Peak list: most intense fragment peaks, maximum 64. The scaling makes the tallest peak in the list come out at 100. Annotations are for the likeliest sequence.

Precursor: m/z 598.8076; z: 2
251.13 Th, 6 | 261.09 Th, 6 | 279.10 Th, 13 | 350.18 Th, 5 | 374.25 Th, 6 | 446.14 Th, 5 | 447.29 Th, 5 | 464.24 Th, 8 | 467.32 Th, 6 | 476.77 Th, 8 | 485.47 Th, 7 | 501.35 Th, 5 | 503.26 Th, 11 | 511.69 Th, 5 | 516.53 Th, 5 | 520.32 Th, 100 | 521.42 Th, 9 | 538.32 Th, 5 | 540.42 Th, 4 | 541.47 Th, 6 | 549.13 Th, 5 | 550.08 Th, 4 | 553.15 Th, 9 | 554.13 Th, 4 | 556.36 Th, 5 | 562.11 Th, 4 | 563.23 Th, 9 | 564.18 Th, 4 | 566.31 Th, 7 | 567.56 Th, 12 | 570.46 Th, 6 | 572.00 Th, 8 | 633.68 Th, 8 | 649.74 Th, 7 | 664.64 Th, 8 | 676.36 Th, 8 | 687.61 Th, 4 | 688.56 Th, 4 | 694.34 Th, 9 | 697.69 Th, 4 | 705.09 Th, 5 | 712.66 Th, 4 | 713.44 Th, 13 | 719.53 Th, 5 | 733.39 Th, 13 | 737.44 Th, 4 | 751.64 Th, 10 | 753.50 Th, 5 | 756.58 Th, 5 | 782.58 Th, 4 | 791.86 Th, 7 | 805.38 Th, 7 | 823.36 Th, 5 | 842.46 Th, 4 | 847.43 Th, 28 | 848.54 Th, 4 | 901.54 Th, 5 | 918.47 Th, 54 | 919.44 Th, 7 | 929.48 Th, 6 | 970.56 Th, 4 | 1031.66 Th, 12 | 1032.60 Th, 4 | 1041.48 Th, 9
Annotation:
918.47: y_8
847.43: y_7
733.39: y_6
279.10: b_2
1031.66: y_9
503.26: y_4
694.34: b_6
676.36: b_6-H2O
464.24: b_4
805.38: b_7-H2O
251.13: a_2
261.09: b_2-H2O
374.25: y_3
446.14: b_4-H2O
350.18: b_3
823.36: b_7
848.54: y_7 isotope
Sequence: (+27.99)-HIANMVENLK
Estimated confidence: probable
PTMs: formylation on the N-terminus; Matched intensity: 35%; Bond coverage: 6 of 9; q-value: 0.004; Measured neutral mass: 1195.601 Da; Stretches of unproven order: M5-V6, N8-K10

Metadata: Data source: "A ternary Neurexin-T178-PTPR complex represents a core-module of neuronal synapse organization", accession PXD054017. Organisms in this study: Mus musculus and Rattus norvegicus. Recorded for this sample: material: brain membrane fraction; treatment: affinity purification with anti-NLGN3; method: Orbitrap Elite, CID top10. The proteins underwent trypsin digestion. Method used for fragmentation: CID. Fragment m/z values are accurate only to about 0.5.